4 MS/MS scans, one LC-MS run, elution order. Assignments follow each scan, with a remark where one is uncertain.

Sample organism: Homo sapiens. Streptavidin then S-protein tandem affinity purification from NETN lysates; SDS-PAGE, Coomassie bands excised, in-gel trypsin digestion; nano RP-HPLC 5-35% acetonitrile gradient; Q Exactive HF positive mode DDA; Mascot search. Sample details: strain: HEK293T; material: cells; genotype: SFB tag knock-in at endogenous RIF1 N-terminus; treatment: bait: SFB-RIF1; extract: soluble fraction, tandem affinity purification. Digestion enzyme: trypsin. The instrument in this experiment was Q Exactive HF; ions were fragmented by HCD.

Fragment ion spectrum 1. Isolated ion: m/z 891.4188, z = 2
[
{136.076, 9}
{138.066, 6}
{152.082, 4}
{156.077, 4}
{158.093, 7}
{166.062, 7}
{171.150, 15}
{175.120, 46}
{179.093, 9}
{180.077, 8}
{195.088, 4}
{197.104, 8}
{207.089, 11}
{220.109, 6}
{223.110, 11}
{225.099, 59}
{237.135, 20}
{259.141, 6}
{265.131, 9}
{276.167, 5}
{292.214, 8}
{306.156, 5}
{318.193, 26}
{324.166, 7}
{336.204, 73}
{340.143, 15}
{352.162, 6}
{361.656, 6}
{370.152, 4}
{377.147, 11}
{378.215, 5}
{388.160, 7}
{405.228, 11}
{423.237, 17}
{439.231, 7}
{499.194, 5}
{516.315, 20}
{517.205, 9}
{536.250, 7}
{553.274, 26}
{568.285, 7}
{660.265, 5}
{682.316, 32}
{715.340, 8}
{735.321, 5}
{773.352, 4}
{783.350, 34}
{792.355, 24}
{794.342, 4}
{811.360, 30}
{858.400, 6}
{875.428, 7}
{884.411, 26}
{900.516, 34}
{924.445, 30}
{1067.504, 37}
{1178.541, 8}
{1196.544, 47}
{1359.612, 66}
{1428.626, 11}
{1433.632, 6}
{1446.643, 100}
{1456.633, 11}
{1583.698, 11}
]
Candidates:
* VVHSYEE(+14.02)LEENYTR	90%
Mass error: -2.1 ppm; Explained intensity: 77%; Bond coverage: 12 of 13; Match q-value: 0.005
Peaks accounted for: 136.076 (immonium Y); 158.093 (y1-NH3); 171.150 (a2); 175.120 (y1); 197.104 (internal HS-CO); 207.089 (internal HS-H2O); 225.099 (internal HS); 237.135 (internal VH); 259.141 (y2-NH3); 276.167 (y2); 306.156 (internal VHS-H2O); 318.193 (b3-H2O); 324.166 (internal VHS); 336.204 (b3); 370.152 (internal HSY-H2O); 388.160 (internal HSY); 405.228 (b4-H2O); 423.237 (b4); 439.231 (y3); 517.205 (internal HSYE); 536.250 (y4-NH3); 553.274 (y4); 568.285 (b5-H2O); 682.316 (y5); 715.340 (b6); 783.350 (y12-H2O 2+); 792.355 (y12 2+); 811.360 (y6); 858.400 (b7); 924.445 (y7); 1067.504 (y8); 1178.541 (y9-H2O); 1196.544 (y9); 1359.612 (y10); 1428.626 (y11-H2O); 1446.643 (y11); 1583.698 (y12)

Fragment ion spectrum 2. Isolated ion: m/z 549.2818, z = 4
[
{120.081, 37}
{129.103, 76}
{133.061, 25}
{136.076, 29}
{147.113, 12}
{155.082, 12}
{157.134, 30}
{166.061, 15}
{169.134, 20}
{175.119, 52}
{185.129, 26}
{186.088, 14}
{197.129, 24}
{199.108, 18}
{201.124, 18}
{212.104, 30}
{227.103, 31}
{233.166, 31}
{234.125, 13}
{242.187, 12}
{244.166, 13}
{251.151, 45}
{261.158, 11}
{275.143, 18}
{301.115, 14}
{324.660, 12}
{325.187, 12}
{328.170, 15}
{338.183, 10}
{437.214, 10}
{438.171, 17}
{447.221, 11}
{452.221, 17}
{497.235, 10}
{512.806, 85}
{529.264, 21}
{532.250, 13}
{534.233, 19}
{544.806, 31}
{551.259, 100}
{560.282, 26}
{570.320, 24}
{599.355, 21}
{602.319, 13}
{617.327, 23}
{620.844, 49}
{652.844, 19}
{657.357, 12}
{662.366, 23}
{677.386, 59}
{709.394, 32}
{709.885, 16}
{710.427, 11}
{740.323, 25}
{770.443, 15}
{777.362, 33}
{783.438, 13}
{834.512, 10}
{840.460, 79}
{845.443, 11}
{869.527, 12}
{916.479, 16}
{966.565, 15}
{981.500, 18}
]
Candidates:
* IHN(+0.98)ANPELTDGQIQAM(+15.99)LRR	90%
* IHNAN(+0.98)PELTDGQIQAM(+15.99)LRR	5%
The fragments leave the site open.
Mass error: +0.9 ppm; Explained intensity: 34%; Bond coverage: 9 of 18; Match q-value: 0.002
Peaks accounted for under the best match: 175.119 (y1); 251.151 (b2); 301.115 (internal N(+0.98)AN); 324.660 (b6 2+); 338.183 (a3); 437.214 (b4); 438.171 (internal HN(+0.98)AN); 512.806 (y9-CH4SO 2+); 534.233 (b5-NH3); 544.806 (y9 2+); 551.259 (b5); 570.320 (y10-CH4SO 2+); 602.319 (y10 2+); 620.844 (y11-CH4SO 2+); 652.844 (y11 2+); 777.362 (b7)

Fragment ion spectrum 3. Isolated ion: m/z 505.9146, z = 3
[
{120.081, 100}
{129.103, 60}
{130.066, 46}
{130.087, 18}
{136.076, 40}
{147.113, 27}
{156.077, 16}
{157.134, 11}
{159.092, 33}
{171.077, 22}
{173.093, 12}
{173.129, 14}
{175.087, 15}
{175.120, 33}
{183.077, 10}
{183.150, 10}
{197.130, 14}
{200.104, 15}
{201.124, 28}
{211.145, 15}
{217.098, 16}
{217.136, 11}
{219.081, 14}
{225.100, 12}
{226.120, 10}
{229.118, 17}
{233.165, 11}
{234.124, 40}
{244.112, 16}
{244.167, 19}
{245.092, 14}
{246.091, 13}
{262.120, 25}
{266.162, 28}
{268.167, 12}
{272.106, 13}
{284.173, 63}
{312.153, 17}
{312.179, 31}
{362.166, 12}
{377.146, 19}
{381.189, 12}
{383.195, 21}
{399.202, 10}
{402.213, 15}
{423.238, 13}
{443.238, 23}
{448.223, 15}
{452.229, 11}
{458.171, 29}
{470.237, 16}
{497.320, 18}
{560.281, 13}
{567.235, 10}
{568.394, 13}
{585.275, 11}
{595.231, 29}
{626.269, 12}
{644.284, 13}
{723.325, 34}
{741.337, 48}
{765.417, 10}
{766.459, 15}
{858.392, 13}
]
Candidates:
* NFDLTAIPC[+71.0371]AN[+0.9840]HK	90%
Peaks accounted for: 120.081 (immonium F); 129.103 (y1-H2O); 130.087 (y1-NH3); 147.113 (y1); 200.104 (y3 2+); 234.124 (a2); 245.092 (b2-NH3); 262.120 (b2); 266.162 (y2-H2O); 284.173 (y2); 377.146 (b3); 381.189 (y3-H2O); 399.202 (y3); 452.229 (y4-H2O); 458.171 (internal PC[+71.0371]AN[+0.9840]); 470.237 (y4); 595.231 (internal PC[+71.0371]AN[+0.9840]H); 644.284 (y5); 741.337 (y6)

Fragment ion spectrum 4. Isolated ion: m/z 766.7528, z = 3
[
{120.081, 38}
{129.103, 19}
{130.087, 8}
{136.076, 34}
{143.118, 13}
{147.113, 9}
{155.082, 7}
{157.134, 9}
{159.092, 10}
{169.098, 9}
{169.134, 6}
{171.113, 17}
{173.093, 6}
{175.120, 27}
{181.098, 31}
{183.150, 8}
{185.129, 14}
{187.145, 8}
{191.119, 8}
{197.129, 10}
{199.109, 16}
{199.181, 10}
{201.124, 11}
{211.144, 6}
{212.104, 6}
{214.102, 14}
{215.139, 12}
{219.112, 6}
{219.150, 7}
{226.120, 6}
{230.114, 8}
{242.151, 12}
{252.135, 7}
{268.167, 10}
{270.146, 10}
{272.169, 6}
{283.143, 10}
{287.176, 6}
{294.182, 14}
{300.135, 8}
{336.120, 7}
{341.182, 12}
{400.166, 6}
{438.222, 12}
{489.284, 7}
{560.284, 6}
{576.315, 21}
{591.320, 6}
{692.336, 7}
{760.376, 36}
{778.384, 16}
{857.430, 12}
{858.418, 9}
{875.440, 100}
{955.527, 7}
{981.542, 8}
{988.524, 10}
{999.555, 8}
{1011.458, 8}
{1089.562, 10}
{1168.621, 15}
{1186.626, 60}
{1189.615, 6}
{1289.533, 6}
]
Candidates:
* IASSIVAQTAGIPTLPW(+15.99)SGSGLR	40%
Peaks accounted for: 143.118 (internal VA-CO); 155.082 (internal TA-H2O); 157.134 (a2); 159.092 (immonium W); 171.113 (internal VA); 173.093 (internal TA); 175.120 (y1); 181.098 (internal PT-H2O); 183.150 (internal IP-CO); 185.129 (b2); 187.145 (internal TL-CO); 197.129 (internal TL-H2O); 199.109 (internal PT); 201.124 (internal SI); 211.144 (internal IP); 212.104 (internal QT-H2O); 215.139 (internal TL); 230.114 (internal QT); 242.151 (internal AGI); 268.167 (internal GIP); 300.135 (internal PW(+15.99)); 341.182 (b4-H2O); 438.222 (y8 2+); 489.284 (y5); 576.315 (y6); 760.376 (y7-H2O); 778.384 (y7); 857.430 (y8-H2O); 858.418 (y8-NH3); 875.440 (y8); 981.542 (b11-H2O); 988.524 (y9); 999.555 (b11); 1089.562 (y10); 1168.621 (y11-H2O); 1186.626 (y11)